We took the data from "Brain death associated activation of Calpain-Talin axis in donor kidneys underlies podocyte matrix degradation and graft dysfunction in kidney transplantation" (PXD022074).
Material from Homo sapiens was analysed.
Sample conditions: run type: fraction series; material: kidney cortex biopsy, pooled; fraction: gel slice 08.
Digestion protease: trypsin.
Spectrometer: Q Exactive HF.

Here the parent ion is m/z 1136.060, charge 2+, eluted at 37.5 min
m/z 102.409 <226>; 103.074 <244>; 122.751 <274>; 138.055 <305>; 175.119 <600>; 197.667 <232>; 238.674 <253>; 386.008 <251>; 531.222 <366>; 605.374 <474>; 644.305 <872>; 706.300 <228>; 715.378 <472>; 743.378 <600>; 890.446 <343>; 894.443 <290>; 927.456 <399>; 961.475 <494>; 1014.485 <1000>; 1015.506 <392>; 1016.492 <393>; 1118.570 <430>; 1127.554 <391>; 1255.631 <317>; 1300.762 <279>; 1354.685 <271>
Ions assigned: y10 at 1014.49, y1 at 175.12, y7 at 715.38, y9 at 927.46, b9 at 1016.49, y11 at 1127.55, y12 at 1255.63, y13 at 1354.69
Leading candidate: IQQDSGC[Carbamidomethyl]KVQISPDSGGLPER, 0.90
Molecular formula: C93H155N29O35S; Theoretical neutral mass: 2270.0961 Da; Intensity explained: 37%; Backbone bonds with an ion: 7 of 20; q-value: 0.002; Precursor neutral mass: 2270.105 Da; Order taken from the database: I1-K8, P13-D14, S15-E20